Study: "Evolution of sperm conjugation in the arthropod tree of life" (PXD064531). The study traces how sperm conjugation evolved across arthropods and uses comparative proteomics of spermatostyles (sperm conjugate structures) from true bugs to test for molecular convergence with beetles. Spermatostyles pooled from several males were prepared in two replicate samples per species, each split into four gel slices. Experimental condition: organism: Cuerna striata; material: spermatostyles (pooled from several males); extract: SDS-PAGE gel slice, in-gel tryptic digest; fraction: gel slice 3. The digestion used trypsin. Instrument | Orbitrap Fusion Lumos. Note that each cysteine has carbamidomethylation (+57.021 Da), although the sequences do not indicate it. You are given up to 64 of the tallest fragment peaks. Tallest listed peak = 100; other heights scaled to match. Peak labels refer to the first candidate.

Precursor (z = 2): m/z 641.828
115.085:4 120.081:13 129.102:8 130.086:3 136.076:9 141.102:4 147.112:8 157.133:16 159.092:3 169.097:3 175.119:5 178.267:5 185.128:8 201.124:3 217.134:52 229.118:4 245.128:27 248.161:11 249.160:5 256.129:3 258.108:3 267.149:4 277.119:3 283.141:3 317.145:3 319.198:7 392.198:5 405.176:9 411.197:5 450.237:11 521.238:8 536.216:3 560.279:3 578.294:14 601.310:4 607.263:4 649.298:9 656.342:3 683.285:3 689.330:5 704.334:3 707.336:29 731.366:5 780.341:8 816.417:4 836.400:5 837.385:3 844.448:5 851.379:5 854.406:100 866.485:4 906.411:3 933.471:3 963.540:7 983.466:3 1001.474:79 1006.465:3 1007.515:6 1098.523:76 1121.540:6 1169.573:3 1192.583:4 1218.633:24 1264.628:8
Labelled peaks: 147.112 is y1 +K; 248.161 is y2 +T; 319.198 is y3 +A; 450.237 is y4 +M; 578.294 is y5 +Q; 707.336 is y6 +E; 854.406 is y7 +F; 1001.474 is y8 +F; 1098.523 is y9 +P; 1169.573 is y10 +A; 185.128 is b2 +IA; 129.102 is y1-H2O; 130.086 is y1-NH3; 560.279 is y5-H2O; 689.330 is y6-H2O; 836.400 is y7-H2O; 837.385 is y7-NH3; 983.466 is y8-H2O; 157.133 is a2; 141.102 is internal-AP-CO; 169.097 is internal-AP; 217.134 is internal-PF-CO; 245.128 is internal-PF; 258.108 is internal-EQ; 277.119 is internal-FE; 392.198 is internal-PFF; 405.176 is internal-FEQ; 521.238 is internal-PFFE; 536.216 is internal-FEQM; 649.298 is internal-PFFEQ; 780.341 is internal-PFFEQM; 120.081 is immonium F
Putative peptide: IAPFFEQMATK (99%)
Chemical formula: C60H91N13O16S
Calculated monoisotopic mass: 1281.6427 Da
Matched intensity: 77%
Bonds covered: 10 of 10
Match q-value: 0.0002
Protein match: Thioredoxin domain-containing protein (g.24038, A0A1B6GKS1)
Location: 38-48
Measured neutral mass: 1281.641 Da
Order not fixed by the main ion series: none